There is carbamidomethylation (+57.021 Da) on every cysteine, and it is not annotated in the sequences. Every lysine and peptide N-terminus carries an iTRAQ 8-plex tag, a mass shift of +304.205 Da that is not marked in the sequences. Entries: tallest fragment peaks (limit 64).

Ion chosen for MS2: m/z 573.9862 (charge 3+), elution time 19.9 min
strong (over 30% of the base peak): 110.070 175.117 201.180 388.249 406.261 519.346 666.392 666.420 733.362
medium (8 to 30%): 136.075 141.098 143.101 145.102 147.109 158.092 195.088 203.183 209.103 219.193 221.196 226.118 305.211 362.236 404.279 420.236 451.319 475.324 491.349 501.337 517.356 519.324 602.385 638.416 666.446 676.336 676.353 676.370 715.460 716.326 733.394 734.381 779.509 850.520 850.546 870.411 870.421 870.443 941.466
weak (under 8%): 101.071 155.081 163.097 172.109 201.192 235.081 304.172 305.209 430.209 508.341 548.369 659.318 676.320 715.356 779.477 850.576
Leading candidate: TIFIAHGPQFER, almost certain, 99%
Modifications: only the fixed ones
Elemental formula: C73[13C]7H122N21[15N]O20
Explained intensity: 55%
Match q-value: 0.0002
Observed mass: 1718.937 Da
Peak assignments:
mz,ion
175.117,y1
226.118,y3^2+
676.336,y5
733.362,y6
870.421,y7
941.466,y8
406.261,b1
519.346,b2
666.420,b3
779.509,b4
850.546,b5
158.092,y1-NH3
659.318,y5-NH3
715.356,y6-H2O
716.326,y6-NH3
501.337,b2-H2O
491.349,a2
638.416,a3
155.081,int. GP
195.088,int. HG
209.103,int. AH
430.209,int. GPQF
101.071,imm. Q
110.070,imm. H
305.211,cleaved tag

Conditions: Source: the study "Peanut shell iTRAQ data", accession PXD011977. Material from Arachis hypogaea was analysed. The sample: run type: fraction series; material: shell; extract: high-pH reversed-phase peptide fraction; itraq channels: mixed treatment conditions. The protease here was trypsin. Instrument used: TripleTOF 5600.